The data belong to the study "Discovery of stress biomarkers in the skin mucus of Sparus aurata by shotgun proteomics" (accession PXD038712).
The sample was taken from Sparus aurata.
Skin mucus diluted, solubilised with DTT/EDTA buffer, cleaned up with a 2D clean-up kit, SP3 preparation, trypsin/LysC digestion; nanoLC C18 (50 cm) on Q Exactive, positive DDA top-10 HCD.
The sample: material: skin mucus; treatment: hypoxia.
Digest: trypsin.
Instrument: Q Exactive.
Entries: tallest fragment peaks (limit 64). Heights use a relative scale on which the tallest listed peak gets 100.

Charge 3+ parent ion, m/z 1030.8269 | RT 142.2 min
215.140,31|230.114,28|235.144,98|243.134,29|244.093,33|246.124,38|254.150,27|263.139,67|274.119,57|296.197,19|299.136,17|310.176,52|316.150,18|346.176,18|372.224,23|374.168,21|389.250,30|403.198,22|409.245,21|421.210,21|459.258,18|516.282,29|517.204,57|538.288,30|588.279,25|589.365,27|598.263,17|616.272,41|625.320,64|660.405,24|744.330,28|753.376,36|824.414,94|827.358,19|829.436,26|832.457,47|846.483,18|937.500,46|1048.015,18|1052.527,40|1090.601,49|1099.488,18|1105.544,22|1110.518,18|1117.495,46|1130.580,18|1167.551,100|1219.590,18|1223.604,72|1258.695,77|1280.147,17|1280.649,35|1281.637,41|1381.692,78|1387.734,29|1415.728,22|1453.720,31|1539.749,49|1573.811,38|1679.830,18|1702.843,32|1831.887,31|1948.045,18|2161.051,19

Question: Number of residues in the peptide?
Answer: Peptide length = 28 residues.

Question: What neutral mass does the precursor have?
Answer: In daltons, 3089.459, from (m/z − 1.00728) × 3.

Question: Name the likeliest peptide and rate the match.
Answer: SWQDVQTSNAYLSASATLDDIAQSEVYK (confident)

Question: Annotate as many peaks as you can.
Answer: 310.176 -> y_2+, 409.245 -> y_3+, 538.288 -> y_4+, 625.320 -> y_5+, 753.376 -> y_6+, 824.414 -> y_7+, 937.500 -> y_8+, 1052.527 -> y_9+, 1167.551 -> y_10+, 1280.649 -> y_11+, 1381.692 -> y_12+, 1539.749 -> y_14+, 274.119 -> b_2+, 517.204 -> b_4+, 616.272 -> b_5+, 744.330 -> b_6+, 1117.495 -> b_10+, 1679.830 -> y_16-H2O+, 598.263 -> b_5-H2O+, 1099.488 -> b_10-H2O+, 246.124 -> a_2+, 588.279 -> a_5+, 215.140 -> internal TL, 230.114 -> internal QT, 244.093 -> internal QD, 316.150 -> internal SEV, 374.168 -> internal TSNA
Probable co-eluting peptide: YVASLLGGAVTEVEEGEEPAPFWASLGGKK (3+), giving 263.139 -> b_2+, 389.250 -> y_4+, 421.210 -> b_4+, 589.365 -> y_6+, 660.405 -> y_7+, 832.457 -> b_9+, 846.483 -> y_8+, 1090.601 -> y_10+, 1258.695 -> y_12+, 1387.734 -> y_13+, 1573.811 -> y_15+, 1702.843 -> y_16+, 1831.887 -> y_17+, 2161.051 -> y_20+